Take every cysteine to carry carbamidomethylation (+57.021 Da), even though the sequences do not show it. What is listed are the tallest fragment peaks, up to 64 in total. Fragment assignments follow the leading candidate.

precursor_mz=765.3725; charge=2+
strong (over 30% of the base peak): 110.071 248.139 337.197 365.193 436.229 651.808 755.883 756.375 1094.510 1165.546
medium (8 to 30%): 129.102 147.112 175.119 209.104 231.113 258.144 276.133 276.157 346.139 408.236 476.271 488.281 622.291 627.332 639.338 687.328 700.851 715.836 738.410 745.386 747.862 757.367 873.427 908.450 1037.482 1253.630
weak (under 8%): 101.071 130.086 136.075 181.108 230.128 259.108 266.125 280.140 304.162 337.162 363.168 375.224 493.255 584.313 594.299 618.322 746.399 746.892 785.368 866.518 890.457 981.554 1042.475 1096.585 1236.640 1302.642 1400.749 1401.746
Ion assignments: 147.112: y1+, 276.157: y2+, 375.224: y3+, 476.271: y4+, 639.338: y5+, 738.410: y6+, 627.332: y11++, 700.851: y12++, 276.133: b2+, 363.168: b3+, 1253.630: b11+, 129.102: y1-H2O+, 130.086: y1-NH3+, 258.144: y2-H2O+, 618.322: y11-H2O++, 259.108: b2-NH3+, 346.139: b3-NH3+, 873.427: b8-NH3+, 101.071: a1+, 248.139: a2+, 755.883: precursor-H2O++, 756.375: precursor-NH3++, 136.075: immonium Y
Peptide call: QFSANDKVYTVEK selected as M+1
Match confidence: 75%
Other possibilities: Q[Deamidated]FSANDKVYTVEK, probability 10%
The 1 Da shift has two readings: isotope or deamidation.
Species: Homo sapiens

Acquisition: Source organism: Homo sapiens. The protease here was trypsin. How were the ions fragmented? By HCD.